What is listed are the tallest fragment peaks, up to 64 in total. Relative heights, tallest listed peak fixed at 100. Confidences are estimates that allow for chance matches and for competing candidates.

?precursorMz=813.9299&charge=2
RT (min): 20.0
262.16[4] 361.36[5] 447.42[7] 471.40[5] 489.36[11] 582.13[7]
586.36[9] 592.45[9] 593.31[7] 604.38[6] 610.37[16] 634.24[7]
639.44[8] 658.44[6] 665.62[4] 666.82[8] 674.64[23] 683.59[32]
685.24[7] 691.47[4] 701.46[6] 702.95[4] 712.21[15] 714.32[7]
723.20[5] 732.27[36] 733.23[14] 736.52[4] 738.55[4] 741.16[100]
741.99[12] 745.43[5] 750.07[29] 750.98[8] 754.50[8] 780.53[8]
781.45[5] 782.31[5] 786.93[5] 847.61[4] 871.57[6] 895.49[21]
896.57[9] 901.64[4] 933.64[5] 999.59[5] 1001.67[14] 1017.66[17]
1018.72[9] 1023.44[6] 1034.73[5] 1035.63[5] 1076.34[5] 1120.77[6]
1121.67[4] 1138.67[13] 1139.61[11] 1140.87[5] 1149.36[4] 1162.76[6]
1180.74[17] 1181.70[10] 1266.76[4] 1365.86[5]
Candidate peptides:
1. GFGGKYGIDKDKVDK, very high
Molecular formula: C73H115N19O23
Precursor error: +2.4 ppm
Bond coverage: 9 of 14
Species: Homo sapiens
Observed mass: 1625.845 Da
Assignments: 361.36 y3, 489.36 y4, 604.38 y5, 732.27 y6, 847.61 y7, 1017.66 y9, 1180.74 y10, 712.21 y13^2, 447.42 b5, 610.37 b6, 780.53 b8, 895.49 b9, 1023.44 b10, 1138.67 b11, 1266.76 b12, 741.16 b14^2, 471.40 y4-H2O, 586.36 y5-H2O, 999.59 y9-H2O, 1162.76 y10-H2O, 592.45 b6-H2O, 639.44 a7, 674.64 y12-H2O^2 or b13-H2O^2, 683.59 y12^2 or b13^2, 733.23 y6 isotope, 896.57 b9 isotope, 1018.72 y9 isotope, 1139.61 b11 isotope, 1181.70 y10 isotope

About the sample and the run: Organism of origin: Homo sapiens. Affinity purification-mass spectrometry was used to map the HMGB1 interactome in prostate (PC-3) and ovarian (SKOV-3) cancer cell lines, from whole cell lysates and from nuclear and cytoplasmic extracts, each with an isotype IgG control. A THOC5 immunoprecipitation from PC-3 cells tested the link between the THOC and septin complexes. The sample: material: cancer cells. Proteins were digested with trypsin. Measured on LTQ Orbitrap Velos (CID). Fragment tolerance: 0.5 m/z.